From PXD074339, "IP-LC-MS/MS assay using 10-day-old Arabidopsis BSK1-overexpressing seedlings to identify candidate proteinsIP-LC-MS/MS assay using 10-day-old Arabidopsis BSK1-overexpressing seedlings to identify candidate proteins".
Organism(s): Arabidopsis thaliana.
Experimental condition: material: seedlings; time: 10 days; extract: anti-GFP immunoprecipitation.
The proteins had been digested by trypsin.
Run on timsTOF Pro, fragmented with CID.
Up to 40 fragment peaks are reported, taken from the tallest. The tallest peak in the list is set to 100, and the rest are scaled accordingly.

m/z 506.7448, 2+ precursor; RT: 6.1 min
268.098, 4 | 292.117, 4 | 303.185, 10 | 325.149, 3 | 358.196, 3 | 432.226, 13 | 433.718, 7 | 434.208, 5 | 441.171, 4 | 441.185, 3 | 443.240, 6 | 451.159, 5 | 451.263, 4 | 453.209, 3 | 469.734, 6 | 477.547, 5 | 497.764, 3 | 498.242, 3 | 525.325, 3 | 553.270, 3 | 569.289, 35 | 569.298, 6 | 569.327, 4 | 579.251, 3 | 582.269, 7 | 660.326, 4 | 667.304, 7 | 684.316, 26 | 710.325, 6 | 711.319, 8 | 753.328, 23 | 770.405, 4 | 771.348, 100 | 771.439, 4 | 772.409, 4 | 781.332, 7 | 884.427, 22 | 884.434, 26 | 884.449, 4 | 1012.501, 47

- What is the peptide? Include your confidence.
  GALSDHEQR
Chance of being right: 99%

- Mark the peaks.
  303.185: y2; 432.226: y3; 433.718: y7-H2O(2+); 434.208: y7-NH3(2+); 498.242: p-NH3(2+); 569.289: y4; 684.316: y5; 710.325: b7; 753.328: y6-H2O; 771.348: y6; 884.427: y7

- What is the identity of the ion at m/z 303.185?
  m/z: 303.185 | Ion: y2 | Description: the last 2 residues (QR), charge 1+

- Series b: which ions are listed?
  b7.